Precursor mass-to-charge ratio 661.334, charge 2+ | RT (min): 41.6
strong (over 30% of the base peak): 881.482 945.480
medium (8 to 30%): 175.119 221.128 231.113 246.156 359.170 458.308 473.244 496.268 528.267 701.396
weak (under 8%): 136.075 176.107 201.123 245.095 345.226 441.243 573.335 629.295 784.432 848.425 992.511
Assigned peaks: y1 = 175.12 | y2 = 246.16 | y3 = 345.23 | y4 = 458.31 | y5 = 573.34 | y6 = 701.40 | y7 = 848.43 | y8 = 945.48 | y8++ = 473.24 | y7-CH4SO = 784.43 | y8-CH4SO = 881.48 | y8-CH4SO++ = 441.24 | y9-H2O++ = 528.27 | b2-H2O = 231.11 | b3-H2O = 359.17 | a2 = 221.13 | internal PM(ox) = 245.10
Peptide matches:
- FTQPM(ox)QDLVAR [99%]
Formula: C57H92N16O18S | Monoisotopic mass: 1320.6496 Da | Bond coverage: 8 of 10 | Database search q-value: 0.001 | Observed mass: 1320.653 Da

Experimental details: Experimental condition: organism: Homo sapiens (ancient); material: dental calculus; extract: demineralized, SP3 protein extraction. Digestion of the proteins employed trypsin. Acquisition instrument: Q Exactive.